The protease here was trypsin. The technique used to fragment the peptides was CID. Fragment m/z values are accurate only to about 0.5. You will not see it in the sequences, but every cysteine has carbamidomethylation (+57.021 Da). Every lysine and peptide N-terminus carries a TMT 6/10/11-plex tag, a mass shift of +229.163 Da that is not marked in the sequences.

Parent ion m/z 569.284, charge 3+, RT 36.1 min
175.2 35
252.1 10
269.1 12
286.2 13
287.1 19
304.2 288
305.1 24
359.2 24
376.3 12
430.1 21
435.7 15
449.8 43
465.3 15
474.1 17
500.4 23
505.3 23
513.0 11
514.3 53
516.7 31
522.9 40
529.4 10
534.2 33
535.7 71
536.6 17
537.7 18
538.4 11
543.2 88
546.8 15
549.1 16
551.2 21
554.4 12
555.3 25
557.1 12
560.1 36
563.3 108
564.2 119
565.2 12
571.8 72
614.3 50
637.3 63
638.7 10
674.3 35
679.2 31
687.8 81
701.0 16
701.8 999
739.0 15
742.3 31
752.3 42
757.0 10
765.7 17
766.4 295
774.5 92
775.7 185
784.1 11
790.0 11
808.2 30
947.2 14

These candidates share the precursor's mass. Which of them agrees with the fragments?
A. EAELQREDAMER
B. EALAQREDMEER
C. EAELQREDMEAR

The answer is EALAQREDMEER, option B. Matches (b and y ions) = 10 for A, 19 for B and 7 for C.

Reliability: secure
Peak identities: 175.2 [y(1)]; 304.2 [y(2)]; 359.2 [b(1)]; 430.1 [b(2)]; 505.3 [b(7)-H2O++]; 514.3 [b(7)++]; 543.2 [b(3)]; 564.2 [y(4)]; 565.2 [y(4) isotope]; 571.8 [b(8)++]; 614.3 [b(4)]; 637.3 [b(9)++]; 674.3 [y(11)++]; 679.2 [y(5)]; 701.8 [b(10)++]; 742.3 [b(5)]; 766.4 [b(11)++]; 808.2 [y(6)]